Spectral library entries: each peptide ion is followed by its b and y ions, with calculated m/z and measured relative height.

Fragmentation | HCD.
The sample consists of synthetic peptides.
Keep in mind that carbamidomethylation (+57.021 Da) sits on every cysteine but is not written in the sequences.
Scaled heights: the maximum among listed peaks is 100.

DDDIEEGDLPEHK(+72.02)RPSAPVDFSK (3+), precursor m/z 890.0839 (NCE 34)
	147.113, 8 = y1
	231.061, 25 = b2
	234.145, 13 = y2
	346.088, 100 = b3
	381.213, 21 = y3
	459.172, 12 = b4
	496.240, 9 = y4
	552.296, 2 = y10 2+
	588.215, 7 = b5
	652.354, 3 = y11 2+
	692.361, 12 = y6
	717.257, 3 = b6
	720.883, 10 = y12 2+
	763.398, 3 = y7
	774.279, 1 = b7
	785.405, 2 = y13 2+
	833.931, 43 = y14 2+
	889.306, 2 = b8
	890.473, 41 = y15 2+
	947.483, 9 = y9
	947.987, 5 = y16 2+
	976.497, 32 = y17 2+
	988.945, 1 = b17 2+
	1041.019, 21 = y18 2+
	1087.006, 1 = b19 2+
	1103.584, 5 = y10
	1105.540, 25 = y19 2+
	1144.519, 3 = b20 2+
	1162.082, 3 = y20 2+
	1219.595, 2 = y21 2+
	1303.700, 5 = y11
	1440.759, 4 = y12
	1569.802, 2 = y13
	1666.855, 6 = y14

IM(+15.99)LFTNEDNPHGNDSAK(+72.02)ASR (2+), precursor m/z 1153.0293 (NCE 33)
	175.119, 10 = y1
	261.127, 49 = b2
	262.151, 12 = y2
	333.188, 17 = y3
	374.211, 25 = b3
	533.304, 10 = y4
	557.765, 9 = y10 2+
	606.292, 13 = y11 2+
	691.373, 43 = y6
	806.400, 10 = y7
	892.893, 12 = y16 2+
	920.443, 21 = y8
	966.428, 15 = y17 2+
	977.465, 76 = y9
	1022.970, 8 = y18 2+
	1114.524, 22 = y10
	1211.576, 100 = y11
	1325.619, 29 = y12
	1440.646, 24 = y13
	1683.732, 11 = y15
	1784.779, 9 = y16

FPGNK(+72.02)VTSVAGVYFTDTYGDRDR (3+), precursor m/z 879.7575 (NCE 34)
	175.119, 47 = y1
	223.627, 24 = y3 2+
	245.128, 13 = b2
	290.146, 8 = y2
	302.150, 8 = b3
	416.193, 7 = b4
	441.707, 41 = y7 2+
	446.247, 16 = y3
	616.309, 11 = b5
	623.278, 6 = y10 2+
	704.810, 10 = y11 2+
	715.377, 6 = b6
	754.344, 7 = y12 2+
	782.855, 14 = y13 2+
	816.425, 2 = b7
	818.374, 23 = y14 2+
	867.908, 14 = y15 2+
	882.406, 21 = y7
	903.457, 3 = b8
	911.424, 37 = y16 2+
	961.948, 100 = y17 2+
	1011.482, 87 = y18 2+
	1111.540, 23 = y19 2+
	1130.584, 5 = b11
	1168.561, 9 = y20 2+
	1197.072, 49 = y21 2+
	1245.598, 8 = y22 2+
	1408.613, 5 = y11

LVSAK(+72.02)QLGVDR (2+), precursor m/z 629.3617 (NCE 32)
	175.119, 38 = y1
	213.160, 46 = b2
	280.164, 1 = y5 2+
	286.176, 1 = b5 2+
	290.146, 13 = y2
	300.192, 8 = b3
	344.193, 2 = y6 2+
	389.214, 4 = y3
	444.251, 14 = y7 2+
	446.236, 36 = y4
	479.769, 2 = y8 2+
	523.285, 4 = y9 2+
	559.320, 28 = y5
	571.345, 3 = b5
	572.820, 5 = y10 2+
	687.378, 31 = y6
	699.404, 4 = b6
	812.488, 1 = b7
	887.495, 22 = y7
	958.532, 16 = y8
	1045.564, 100 = y9
	1144.632, 3 = y10

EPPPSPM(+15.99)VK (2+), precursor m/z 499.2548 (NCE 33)
	147.113, 49 = y1
	227.103, 19 = b2
	246.181, 6 = y2
	337.681, 18 = y6 2+
	386.207, 82 = y7 2+
	434.733, 6 = y8 2+
	490.269, 37 = y4
	577.301, 19 = y5
	674.354, 87 = y6
	771.407, 100 = y7

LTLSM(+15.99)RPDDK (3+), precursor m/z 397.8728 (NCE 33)
	147.113, 76 = y1
	215.139, 38 = b2
	262.140, 100 = y2
	377.167, 3 = y3
	432.698, 25 = y7 2+
	474.219, 16 = y4
	489.240, 23 = y8 2+
	539.763, 11 = y9 2+
	630.321, 10 = y5
	777.356, 10 = y6
	864.388, 64 = y7

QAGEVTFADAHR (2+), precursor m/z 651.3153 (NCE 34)
	175.119, 45 = y1
	200.103, 16 = b2
	257.124, 5 = b3
	312.178, 4 = y2
	383.215, 45 = y3
	386.167, 8 = b4
	409.201, 3 = y7 2+
	485.235, 2 = b5
	498.242, 17 = y4
	569.279, 34 = y5
	716.347, 42 = y6
	817.395, 100 = y7
	916.464, 46 = y8
	1045.506, 9 = y9
	1102.528, 60 = y10
	1173.565, 9 = y11

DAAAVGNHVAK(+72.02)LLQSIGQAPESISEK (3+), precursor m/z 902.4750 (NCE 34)
	147.113, 75 = y1
	187.071, 18 = b2
	258.108, 34 = b3
	276.155, 52 = y2
	329.146, 25 = b4
	363.187, 32 = y3
	428.214, 12 = b5
	476.271, 10 = y4
	553.783, 47 = b11 2+
	563.304, 19 = y5
	610.325, 19 = b12 2+
	736.337, 9 = b8
	774.412, 8 = b15 2+
	789.399, 100 = y7
	860.436, 43 = y8
	906.443, 31 = b10
	985.544, 20 = y18 2+
	1045.516, 83 = y10
	1106.559, 69 = b11
	1219.643, 52 = b12
	1245.632, 19 = y12
	1295.695, 9 = y25 2+
	1332.727, 28 = b13

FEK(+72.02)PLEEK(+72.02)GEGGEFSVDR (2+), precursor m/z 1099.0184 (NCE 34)
	175.119, 80 = y1
	477.234, 37 = b3
	687.371, 21 = b5
	809.379, 14 = y7
	816.414, 19 = b6
	866.400, 33 = y8
	1052.464, 51 = y10
	1720.802, 33 = y15
	1721.791, 100 = b14

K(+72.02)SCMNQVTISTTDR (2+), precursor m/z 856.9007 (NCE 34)
	175.119, 44 = y1
	448.186, 100 = b3
	579.273, 21 = y5
	692.357, 8 = y6
	793.405, 62 = y7
	892.473, 30 = y8
	1020.532, 10 = y9
	1134.575, 17 = y10
	1423.656, 12 = b12

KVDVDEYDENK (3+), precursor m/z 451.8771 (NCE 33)
	131.081, 1 = y2 2+
	147.113, 14 = y1
	172.102, 1 = b3 2+
	228.171, 6 = b2
	253.116, 1 = y4 2+
	261.156, 52 = y2
	279.150, 1 = b5 2+
	334.648, 5 = y5 2+
	343.198, 30 = b3
	390.198, 23 = y3
	442.266, 29 = b4
	505.225, 100 = y4
	557.293, 51 = b5
	668.289, 34 = y5
	686.336, 26 = b6
	797.331, 7 = y6
	849.399, 1 = b7
	912.358, 2 = y7
	964.426, 1 = b8

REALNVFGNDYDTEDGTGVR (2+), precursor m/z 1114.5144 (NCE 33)
	175.119, 42 = y1
	286.151, 4 = b2
	357.188, 4 = b3
	432.257, 5 = y4
	489.278, 100 = y5
	584.315, 8 = b5
	604.305, 8 = y6
	683.383, 4 = b6
	830.452, 6 = b7
	834.395, 48 = y8
	887.473, 5 = b8
	1112.485, 27 = y10
	1116.543, 38 = b10
	1394.634, 26 = b12
	1624.724, 7 = b14
	1739.751, 28 = b15

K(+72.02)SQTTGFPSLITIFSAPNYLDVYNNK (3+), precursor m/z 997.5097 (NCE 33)
	147.113, 5 = y1
	261.156, 11 = y2
	288.155, 10 = b2
	375.199, 19 = y3
	411.703, 2 = b7 2+
	416.214, 13 = b3
	460.230, 4 = b8 2+
	503.746, 8 = b9 2+
	517.262, 8 = b4
	538.262, 48 = y4
	560.288, 5 = b10 2+
	616.830, 8 = b11 2+
	618.309, 6 = b5
	620.304, 17 = y10 2+
	637.330, 23 = y5
	655.822, 3 = y11 2+
	667.354, 8 = b12 2+
	675.331, 7 = b6
	752.357, 28 = y6
	822.399, 56 = b7
	865.441, 17 = y7
	919.452, 3 = b8
	1006.484, 15 = b9
	1028.505, 13 = y8
	1119.568, 17 = b10
	1142.548, 10 = y9
	1232.652, 5 = b11
	1239.600, 100 = y10
	1310.638, 21 = y11
	1333.700, 4 = b12
	1397.670, 22 = y12
	1544.738, 17 = y13
	1758.870, 4 = y15

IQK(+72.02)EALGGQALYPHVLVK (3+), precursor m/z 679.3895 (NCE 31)
	147.113, 63 = y1
	242.150, 61 = b2
	246.181, 14 = y2
	298.200, 18 = y5 2+
	321.676, 5 = b5 2+
	346.726, 26 = y6 2+
	359.265, 17 = y3
	378.219, 7 = b6 2+
	406.729, 5 = b7 2+
	428.258, 39 = y7 2+
	442.266, 18 = b3
	458.334, 8 = y4
	499.269, 13 = b9 2+
	534.788, 18 = b10 2+
	595.393, 8 = y5
	612.859, 4 = y11 2+
	641.369, 5 = y12 2+
	642.346, 30 = b5
	672.862, 3 = b12 2+
	692.445, 100 = y6
	721.388, 5 = b13 2+
	733.430, 9 = y14 2+
	755.430, 9 = b6
	797.951, 6 = y15 2+
	812.451, 14 = b7
	855.509, 69 = y7
	898.009, 1 = y16 2+
	945.528, 2 = b17 2+
	968.593, 14 = y8
	997.531, 12 = b9
	1039.630, 21 = y9
	1068.568, 16 = b10
	1181.652, 1 = b11
	1224.710, 1 = y11
	1281.731, 7 = y12
	1394.815, 2 = y13
	1465.853, 2 = y14